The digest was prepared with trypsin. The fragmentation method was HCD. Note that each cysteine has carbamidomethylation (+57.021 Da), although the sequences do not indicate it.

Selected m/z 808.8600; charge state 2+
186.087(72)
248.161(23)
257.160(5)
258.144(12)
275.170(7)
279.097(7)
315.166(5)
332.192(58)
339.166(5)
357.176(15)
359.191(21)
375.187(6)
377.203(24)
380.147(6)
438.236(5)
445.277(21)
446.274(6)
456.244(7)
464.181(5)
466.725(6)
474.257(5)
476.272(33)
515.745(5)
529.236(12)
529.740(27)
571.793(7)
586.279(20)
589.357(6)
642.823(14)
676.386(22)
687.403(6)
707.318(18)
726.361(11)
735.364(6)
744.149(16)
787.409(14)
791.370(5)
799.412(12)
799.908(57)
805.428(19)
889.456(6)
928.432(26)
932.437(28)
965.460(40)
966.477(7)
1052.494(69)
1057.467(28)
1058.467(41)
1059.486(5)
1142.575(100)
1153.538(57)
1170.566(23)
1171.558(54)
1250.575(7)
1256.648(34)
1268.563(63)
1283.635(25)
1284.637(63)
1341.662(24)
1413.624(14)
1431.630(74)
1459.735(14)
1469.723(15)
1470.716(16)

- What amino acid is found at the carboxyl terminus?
  K, that is, lysine.

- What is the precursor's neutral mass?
  A neutral mass of 1615.705 Da follows from (m/z − 1.00728) × 2.

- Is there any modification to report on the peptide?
  No reportable modification.

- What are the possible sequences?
    GQYDTSCESIVETK (confidence 99%)

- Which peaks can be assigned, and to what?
  186.087 = b2; 248.161 = y2; 359.191 = y3-H2O; 377.203 = y3; 380.147 = internal YDT; 464.181 = b4; 476.272 = y4; 589.357 = y5; 676.386 = y6; 707.318 = y12-H2O 2+; 805.428 = y7; 965.460 = y8; 1052.494 = y9; 1153.538 = y10; 1268.563 = y11; 1413.624 = y12-H2O; 1431.630 = y12

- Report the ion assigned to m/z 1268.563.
  m/z 1268.563 is y11: the last 11 residues (DTSCESIVETK), charge 1+.

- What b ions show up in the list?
  b2 and b4.